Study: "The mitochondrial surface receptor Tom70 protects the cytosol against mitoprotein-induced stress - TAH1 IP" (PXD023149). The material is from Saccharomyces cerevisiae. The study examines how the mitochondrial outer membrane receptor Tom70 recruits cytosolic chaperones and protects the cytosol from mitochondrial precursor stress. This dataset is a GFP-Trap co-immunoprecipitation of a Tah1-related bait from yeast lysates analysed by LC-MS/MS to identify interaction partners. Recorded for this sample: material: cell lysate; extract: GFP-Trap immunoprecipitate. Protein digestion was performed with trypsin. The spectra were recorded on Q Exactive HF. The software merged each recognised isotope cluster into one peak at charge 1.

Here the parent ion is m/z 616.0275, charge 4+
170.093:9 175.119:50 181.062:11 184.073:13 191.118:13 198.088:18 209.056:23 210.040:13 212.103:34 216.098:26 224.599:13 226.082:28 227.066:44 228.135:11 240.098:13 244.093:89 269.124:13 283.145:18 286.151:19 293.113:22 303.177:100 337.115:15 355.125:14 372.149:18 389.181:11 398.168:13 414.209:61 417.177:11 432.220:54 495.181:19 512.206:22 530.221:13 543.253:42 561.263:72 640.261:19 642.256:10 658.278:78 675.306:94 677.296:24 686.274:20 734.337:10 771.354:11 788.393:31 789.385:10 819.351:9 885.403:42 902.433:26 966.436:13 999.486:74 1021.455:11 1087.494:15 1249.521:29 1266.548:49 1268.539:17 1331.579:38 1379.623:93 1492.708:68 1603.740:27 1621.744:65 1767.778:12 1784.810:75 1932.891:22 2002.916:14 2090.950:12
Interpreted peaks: no assignments
ID: unknown